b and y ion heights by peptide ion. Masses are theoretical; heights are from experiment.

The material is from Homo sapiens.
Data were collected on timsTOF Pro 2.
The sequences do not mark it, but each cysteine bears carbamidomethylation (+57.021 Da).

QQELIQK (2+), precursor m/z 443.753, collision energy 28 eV
257.124/13 (b2)
275.171/100 (y2)
386.167/35 (b3)
388.255/48 (y3)
501.340/25 (y4)
630.382/80 (y5)
740.394/23 (b6)

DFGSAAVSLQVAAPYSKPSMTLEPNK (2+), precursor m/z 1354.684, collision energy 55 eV
358.208/69 (y3)
549.230/47 (b6)
648.299/100 (b7)
832.423/19 (y7)
1562.788/71 (y14)

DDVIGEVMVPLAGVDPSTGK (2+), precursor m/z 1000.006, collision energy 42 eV
443.214/100 (b4)
604.294/14 (y6)
629.278/42 (b6)
728.346/84 (b7)
760.384/30 (y8)
958.455/28 (b9)
1041.557/43 (y11)
1140.626/66 (y12)
1271.666/18 (y13)
1370.735/34 (y14)

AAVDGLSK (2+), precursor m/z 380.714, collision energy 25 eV
234.145/14 (y2)
347.229/69 (y3)
404.250/86 (y4)
519.277/52 (y5)
618.346/100 (y6)
689.383/51 (y7)

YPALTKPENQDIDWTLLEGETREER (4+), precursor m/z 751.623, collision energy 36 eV
261.123/34 (b2)
304.162/22 (y2)
332.160/42 (b3)
438.712/12 (y7++)
445.245/34 (b4)
450.745/58 (b8++)
503.233/26 (y8++)
507.766/45 (b9++)
559.775/18 (y9++)
571.796/44 (b10++)
616.318/34 (y10++)
629.309/100 (b11++)
666.841/22 (y11++)
674.387/9 (b6)
690.353/66 (y5)
743.365/41 (b13++)
759.881/40 (y12++)
817.394/83 (y13++)
819.396/16 (y6)
836.404/39 (b14++)
873.936/45 (y14++)
876.417/9 (y7)
886.928/11 (b15++)
931.450/22 (y15++)
1052.501/19 (y17++)
1064.533/35 (b18++)
1117.022/18 (y18++)
1118.544/33 (y9)
1165.548/34 (y19++)
1257.611/34 (b11)
1286.140/20 (b22++)
1485.722/31 (b13)
1518.755/20 (y12)

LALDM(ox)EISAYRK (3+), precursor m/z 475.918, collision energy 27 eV
466.277/78 (y3)
507.258/71 (y8++)
537.314/41 (y4)
560.275/17 (b5)
624.346/100 (y5)
640.321/38 (b11++)
656.832/71 (y11++)
737.430/50 (y6)
866.473/15 (y7)
889.434/27 (b8)

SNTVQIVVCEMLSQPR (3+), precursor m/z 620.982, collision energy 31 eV
272.172/10 (y2)
300.677/73 (y5++)
303.130/52 (b3)
400.230/9 (y3)
402.198/39 (b4)
487.262/72 (y4)
510.734/100 (y8++)
530.257/22 (b5)
600.346/21 (y5)
643.341/58 (b6)
731.387/22 (y6)
742.409/9 (b7)
841.478/22 (b8)
860.429/22 (y7)
1001.508/30 (b9)
1020.460/34 (y8)
1218.597/27 (y10)

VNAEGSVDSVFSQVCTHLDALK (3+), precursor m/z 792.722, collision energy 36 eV
285.156/14 (b3)
414.198/92 (b4)
446.261/67 (y4)
471.220/50 (b5)
479.245/15 (y8++)
558.252/16 (b6)
592.808/95 (y10++)
709.858/89 (y12++)
772.347/15 (b8)
860.422/70 (y15++)
909.956/61 (y16++)
953.472/38 (y17++)
957.482/27 (y8)
981.983/46 (y18++)
1046.504/36 (y19++)
1056.551/12 (y9)
1082.023/100 (y20++)
1139.044/52 (y21++)
1184.609/55 (y10)
1271.641/34 (y11)
1320.607/14 (b13)
1418.710/69 (y12)
1419.675/45 (b14)

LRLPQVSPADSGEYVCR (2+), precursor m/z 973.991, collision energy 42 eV
335.150/14 (y2)
383.277/16 (b3)
597.281/16 (y4)
783.345/90 (y6)
870.377/100 (y7)
1077.605/31 (b10)
1513.765/81 (b14)